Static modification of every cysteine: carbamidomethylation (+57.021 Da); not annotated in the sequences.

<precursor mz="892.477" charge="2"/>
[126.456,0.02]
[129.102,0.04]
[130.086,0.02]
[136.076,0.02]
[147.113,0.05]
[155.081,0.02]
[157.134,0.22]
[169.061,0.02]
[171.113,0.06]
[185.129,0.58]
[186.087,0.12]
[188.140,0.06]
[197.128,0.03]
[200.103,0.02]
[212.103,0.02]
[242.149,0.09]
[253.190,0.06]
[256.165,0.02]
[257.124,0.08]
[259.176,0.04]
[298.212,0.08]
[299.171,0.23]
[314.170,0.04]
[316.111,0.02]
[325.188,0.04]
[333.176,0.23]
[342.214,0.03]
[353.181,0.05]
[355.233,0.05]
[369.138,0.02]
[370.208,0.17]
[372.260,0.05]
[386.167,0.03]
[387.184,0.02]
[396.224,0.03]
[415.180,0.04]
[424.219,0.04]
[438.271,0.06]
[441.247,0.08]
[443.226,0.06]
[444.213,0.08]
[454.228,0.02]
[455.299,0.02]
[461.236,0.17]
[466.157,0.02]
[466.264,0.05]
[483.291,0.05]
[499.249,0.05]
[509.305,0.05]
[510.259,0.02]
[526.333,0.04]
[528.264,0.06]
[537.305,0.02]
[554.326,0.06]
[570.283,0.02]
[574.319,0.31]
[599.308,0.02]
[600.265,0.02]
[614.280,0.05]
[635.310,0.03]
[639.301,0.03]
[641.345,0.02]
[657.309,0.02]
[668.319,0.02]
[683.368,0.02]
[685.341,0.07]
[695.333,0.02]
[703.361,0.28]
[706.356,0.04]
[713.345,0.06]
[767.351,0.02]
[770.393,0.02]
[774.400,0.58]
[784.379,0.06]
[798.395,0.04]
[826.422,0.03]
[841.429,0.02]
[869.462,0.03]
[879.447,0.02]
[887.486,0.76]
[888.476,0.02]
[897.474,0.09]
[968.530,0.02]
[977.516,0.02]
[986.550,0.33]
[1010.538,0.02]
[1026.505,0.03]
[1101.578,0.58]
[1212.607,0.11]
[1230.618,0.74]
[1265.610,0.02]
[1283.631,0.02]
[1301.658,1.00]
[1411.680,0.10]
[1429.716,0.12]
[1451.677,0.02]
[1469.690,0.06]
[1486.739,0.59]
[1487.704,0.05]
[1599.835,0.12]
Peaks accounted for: y1 +K (147.113), y3 +GE (333.176), y4 +Q (461.236), y5 +L (574.319), y6 +E (703.361), y7 +A (774.400), y8 +L (887.486), y9 +V (986.550), y10 +D (1101.578), y11 +E (1230.618), y12 +A (1301.658), y13 +Q (1429.716), y14 +G (1486.739), y15 +L (1599.835), b2 +IA (185.129), b3 +L (298.212), b4 +G (355.233), b5 +Q (483.291), b6 +A (554.326), b7 +E (683.368), b8 +D (798.395), b9 +V (897.474), y1-H2O (129.102), y1-NH3 (130.086), y4-H2O (443.226), y4-NH3 (444.213), y11-H2O (1212.607), y13-H2O^2 (706.356), b5-NH3 (466.264), b6-NH3 (537.305), b9-H2O (879.447), a2 (157.134), a5 (455.299), a6 (526.333), internal LG (171.113), internal GQ (186.087), internal QA (200.103), internal LQ (242.149), internal GQA (257.124), internal LGQ (299.171), internal LAE (314.170), internal AED (316.111), internal ALGQ (370.208), internal GQAE (386.167), internal AEDV (415.180)
Best match: IALGQAEDVLAELQGEK
Est. probability: 99%
PTMs: none | Chemical formula: C77H130N20O28 | Monoisotopic mass: 1782.9363 Da | Share of listed intensity explained: 82% | Bonds covered: 14 of 16 | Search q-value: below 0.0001 | Measured neutral mass: 1782.939 Da

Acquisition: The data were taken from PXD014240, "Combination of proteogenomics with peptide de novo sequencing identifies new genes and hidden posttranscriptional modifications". The sample originates from Sordaria macrospora. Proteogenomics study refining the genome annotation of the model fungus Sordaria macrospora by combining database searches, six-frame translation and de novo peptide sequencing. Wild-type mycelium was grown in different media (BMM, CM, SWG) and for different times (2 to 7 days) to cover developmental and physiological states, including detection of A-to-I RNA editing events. The digestion used trypsin.